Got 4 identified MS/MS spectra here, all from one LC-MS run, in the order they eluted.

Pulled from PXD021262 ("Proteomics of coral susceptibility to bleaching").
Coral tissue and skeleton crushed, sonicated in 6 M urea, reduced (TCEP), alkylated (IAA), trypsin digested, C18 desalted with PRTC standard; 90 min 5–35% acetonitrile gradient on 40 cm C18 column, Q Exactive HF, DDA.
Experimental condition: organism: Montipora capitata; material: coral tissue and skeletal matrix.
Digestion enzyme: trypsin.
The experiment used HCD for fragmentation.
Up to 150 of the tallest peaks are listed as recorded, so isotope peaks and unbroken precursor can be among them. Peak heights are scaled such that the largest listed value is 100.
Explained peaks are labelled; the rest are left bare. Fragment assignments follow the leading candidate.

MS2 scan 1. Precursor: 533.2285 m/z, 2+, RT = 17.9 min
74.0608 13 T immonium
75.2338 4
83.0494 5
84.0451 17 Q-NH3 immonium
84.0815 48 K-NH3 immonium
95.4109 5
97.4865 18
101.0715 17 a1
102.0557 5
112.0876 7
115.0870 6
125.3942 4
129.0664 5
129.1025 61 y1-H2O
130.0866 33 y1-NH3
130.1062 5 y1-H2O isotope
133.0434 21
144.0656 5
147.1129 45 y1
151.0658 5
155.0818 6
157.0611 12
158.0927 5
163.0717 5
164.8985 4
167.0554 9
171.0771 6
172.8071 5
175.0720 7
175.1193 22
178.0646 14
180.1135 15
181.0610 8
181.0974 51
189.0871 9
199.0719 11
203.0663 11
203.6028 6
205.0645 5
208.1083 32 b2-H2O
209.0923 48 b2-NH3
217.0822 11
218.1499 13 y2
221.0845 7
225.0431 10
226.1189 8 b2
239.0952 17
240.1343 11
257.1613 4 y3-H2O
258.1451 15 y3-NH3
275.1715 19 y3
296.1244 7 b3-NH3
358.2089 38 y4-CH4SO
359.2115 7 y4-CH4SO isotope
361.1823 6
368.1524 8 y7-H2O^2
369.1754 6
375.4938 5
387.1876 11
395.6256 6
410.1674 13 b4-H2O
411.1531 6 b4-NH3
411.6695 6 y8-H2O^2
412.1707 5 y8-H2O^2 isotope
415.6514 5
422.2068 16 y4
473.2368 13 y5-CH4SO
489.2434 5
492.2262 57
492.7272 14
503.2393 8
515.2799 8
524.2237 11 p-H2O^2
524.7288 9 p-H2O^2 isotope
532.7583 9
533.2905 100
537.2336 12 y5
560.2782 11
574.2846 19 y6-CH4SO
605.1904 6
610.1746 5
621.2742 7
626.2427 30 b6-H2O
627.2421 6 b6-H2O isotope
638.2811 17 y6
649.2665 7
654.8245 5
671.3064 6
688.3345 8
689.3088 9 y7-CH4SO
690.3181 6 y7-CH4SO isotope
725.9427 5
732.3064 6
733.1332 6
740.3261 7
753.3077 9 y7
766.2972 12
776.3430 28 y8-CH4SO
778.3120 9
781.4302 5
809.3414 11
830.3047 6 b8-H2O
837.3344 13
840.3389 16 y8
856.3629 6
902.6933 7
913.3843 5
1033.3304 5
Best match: QPSDTDM(+15.99)GAK (confidence 99%)
Molecular formula: C41H68N12O19S; Mass error: -1.9 ppm; Bonds covered: 8 of 9; Measured neutral mass: 1064.442 Da

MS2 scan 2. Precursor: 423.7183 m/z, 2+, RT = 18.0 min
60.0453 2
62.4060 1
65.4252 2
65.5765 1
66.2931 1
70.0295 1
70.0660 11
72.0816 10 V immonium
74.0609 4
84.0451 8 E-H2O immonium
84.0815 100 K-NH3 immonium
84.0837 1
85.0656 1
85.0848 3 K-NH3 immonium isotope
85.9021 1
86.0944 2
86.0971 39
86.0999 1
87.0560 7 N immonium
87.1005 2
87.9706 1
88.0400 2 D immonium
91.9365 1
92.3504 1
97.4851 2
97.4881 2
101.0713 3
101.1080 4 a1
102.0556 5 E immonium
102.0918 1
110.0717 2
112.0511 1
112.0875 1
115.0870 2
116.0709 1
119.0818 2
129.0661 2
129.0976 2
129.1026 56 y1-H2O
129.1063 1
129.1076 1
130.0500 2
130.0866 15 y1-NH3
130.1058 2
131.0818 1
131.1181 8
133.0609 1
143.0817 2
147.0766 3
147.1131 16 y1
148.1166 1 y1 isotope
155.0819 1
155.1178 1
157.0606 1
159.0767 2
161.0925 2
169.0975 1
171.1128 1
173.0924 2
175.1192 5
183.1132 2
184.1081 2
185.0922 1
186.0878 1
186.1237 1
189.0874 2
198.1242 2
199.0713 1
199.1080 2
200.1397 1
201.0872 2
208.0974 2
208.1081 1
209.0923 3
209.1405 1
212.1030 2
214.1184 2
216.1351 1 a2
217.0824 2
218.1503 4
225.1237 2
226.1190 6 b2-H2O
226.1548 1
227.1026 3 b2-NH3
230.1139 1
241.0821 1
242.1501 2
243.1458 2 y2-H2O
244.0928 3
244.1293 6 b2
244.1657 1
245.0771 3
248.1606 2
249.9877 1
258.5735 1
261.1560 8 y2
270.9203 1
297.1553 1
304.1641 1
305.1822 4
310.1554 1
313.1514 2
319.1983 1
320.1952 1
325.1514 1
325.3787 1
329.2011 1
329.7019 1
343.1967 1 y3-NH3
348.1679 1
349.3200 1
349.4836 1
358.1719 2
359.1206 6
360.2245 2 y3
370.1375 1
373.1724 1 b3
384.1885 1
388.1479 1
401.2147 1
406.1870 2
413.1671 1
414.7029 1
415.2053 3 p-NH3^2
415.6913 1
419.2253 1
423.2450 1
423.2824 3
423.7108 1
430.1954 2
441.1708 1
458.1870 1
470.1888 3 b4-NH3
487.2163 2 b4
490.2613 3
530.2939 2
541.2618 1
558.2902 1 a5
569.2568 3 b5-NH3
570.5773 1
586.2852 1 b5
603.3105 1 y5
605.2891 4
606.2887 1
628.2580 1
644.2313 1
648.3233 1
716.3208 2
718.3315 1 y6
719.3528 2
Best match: KDENVNK (confidence 90%)
Molecular formula: C34H59N11O14; Mass error: -2.7 ppm; Bonds covered: 6 of 6; Measured neutral mass: 845.422 Da

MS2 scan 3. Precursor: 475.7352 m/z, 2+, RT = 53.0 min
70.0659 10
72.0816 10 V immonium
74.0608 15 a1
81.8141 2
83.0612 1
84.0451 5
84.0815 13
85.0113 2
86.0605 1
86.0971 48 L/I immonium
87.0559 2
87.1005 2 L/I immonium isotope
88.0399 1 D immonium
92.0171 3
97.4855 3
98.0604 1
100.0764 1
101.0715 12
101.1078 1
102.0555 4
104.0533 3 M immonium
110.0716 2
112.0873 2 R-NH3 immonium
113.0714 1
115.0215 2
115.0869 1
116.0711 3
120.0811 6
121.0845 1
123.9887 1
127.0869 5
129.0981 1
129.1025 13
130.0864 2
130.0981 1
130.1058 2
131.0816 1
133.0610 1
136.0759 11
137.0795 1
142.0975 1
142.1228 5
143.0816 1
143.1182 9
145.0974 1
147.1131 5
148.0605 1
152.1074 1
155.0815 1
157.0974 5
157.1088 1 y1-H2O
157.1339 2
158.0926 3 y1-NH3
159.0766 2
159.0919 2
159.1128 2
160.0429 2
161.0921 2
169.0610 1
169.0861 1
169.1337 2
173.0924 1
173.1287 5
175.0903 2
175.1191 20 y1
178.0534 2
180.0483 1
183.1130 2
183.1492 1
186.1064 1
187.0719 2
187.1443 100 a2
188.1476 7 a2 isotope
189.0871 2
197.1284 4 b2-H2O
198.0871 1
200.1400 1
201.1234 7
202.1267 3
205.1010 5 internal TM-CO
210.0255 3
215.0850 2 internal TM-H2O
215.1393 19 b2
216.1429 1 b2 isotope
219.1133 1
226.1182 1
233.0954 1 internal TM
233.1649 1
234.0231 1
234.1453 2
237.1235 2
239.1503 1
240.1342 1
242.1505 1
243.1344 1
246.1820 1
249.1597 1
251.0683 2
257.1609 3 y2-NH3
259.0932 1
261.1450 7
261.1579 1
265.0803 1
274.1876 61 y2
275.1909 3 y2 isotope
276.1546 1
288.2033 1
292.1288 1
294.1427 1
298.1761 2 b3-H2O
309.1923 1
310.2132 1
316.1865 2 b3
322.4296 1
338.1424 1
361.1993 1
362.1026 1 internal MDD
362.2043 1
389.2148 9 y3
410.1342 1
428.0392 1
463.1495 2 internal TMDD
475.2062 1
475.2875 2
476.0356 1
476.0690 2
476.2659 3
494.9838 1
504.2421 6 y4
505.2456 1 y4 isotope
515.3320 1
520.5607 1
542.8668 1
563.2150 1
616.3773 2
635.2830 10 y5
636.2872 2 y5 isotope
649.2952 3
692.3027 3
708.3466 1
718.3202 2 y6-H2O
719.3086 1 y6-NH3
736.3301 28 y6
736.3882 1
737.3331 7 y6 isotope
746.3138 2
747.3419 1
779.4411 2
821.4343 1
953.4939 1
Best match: TLTMDDVR (confidence 99%)
Molecular formula: C38H67N11O15S; Mass error: +2.1 ppm; Bonds covered: 6 of 7; Measured neutral mass: 949.456 Da

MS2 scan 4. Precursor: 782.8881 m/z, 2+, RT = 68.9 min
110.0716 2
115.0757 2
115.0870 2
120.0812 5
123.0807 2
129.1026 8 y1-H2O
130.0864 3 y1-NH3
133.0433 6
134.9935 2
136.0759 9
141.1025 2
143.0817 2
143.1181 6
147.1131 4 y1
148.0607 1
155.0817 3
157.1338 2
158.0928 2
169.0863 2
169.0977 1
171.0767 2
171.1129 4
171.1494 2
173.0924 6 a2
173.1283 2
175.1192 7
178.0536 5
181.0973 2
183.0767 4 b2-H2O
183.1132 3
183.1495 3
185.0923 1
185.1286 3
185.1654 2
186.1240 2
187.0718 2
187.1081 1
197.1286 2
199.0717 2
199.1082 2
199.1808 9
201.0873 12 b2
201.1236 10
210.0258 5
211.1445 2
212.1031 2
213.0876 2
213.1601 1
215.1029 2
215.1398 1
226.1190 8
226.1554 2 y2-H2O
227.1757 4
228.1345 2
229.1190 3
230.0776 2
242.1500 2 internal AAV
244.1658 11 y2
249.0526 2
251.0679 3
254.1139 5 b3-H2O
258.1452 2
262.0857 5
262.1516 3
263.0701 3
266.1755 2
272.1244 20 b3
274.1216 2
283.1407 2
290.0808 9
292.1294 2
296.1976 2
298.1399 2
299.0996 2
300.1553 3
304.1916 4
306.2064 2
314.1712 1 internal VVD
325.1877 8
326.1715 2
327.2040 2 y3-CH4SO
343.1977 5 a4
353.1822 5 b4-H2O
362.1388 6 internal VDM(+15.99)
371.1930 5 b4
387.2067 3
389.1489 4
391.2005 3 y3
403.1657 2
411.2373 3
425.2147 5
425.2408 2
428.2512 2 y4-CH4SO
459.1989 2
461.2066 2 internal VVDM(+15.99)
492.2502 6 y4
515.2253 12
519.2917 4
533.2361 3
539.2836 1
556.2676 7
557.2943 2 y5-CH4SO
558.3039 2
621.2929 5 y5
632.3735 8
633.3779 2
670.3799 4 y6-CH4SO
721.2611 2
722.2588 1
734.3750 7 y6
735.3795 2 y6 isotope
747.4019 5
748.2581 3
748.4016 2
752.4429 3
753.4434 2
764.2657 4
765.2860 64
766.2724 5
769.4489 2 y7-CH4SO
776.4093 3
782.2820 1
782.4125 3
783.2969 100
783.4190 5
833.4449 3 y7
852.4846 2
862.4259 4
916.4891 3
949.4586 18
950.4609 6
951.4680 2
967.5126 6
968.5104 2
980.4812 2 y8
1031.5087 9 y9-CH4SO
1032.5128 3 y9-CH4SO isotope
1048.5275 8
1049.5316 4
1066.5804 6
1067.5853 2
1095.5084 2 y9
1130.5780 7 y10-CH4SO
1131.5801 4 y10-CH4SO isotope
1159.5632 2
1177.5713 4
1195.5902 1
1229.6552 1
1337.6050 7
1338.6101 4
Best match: EAAVVDM(+15.99)VLETM(+15.99)PK (confidence 99%)
Molecular formula: C66H113N15O24S2; Mass error: +5.9 ppm; Bonds covered: 12 of 13; Measured neutral mass: 1563.762 Da